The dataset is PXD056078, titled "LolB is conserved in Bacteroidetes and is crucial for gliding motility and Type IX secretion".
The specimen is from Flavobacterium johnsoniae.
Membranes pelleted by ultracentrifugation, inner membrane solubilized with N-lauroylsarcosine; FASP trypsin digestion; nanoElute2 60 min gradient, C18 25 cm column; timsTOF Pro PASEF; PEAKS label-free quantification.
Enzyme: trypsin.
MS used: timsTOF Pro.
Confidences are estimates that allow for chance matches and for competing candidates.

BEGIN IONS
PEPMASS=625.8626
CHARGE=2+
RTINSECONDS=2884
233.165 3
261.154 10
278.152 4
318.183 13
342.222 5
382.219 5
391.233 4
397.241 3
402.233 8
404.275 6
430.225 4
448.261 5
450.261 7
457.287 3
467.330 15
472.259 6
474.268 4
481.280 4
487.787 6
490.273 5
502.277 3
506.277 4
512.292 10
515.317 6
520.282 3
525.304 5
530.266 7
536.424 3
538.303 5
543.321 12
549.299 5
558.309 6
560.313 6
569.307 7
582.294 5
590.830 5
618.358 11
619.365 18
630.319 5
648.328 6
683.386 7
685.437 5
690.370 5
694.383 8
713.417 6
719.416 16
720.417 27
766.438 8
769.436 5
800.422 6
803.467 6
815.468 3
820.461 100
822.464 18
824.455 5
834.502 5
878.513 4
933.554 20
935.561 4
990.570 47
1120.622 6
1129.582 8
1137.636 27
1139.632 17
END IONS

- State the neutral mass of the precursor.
  Multiplying (m/z − 1.00728) by 2 gives a neutral mass of 1249.711 Da.

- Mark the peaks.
  278.15 y2 +MK
448.26 y4 +AV
618.36 y6 +GL
719.42 y7 +T
820.46 y8 +T
933.55 y9 +I
990.57 y10 +G
1137.64 y11 +F
318.18 b3 +IFG
690.37 b7
803.47 b8 +L
1120.62 y11-NH3
560.31 y11-H2O^2
233.17 a2

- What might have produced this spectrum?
  IFGITTGLAVMK, 0.99

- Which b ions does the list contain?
  b3, b7 and b8.

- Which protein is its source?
  N-acetylglutamate synthase, GNAT family (SAMN05444388_104144, A0A1M5MEA8), residues 112 to 123; number of other genes with the same peptide: 1.

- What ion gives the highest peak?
  That peak, m/z 820.461, is y8: the last 8 residues (TTGLAVMK), charge 1+.

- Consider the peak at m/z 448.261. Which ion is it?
  The ion y4 accounts for m/z 448.261: the last 4 residues (AVMK), charge 1+.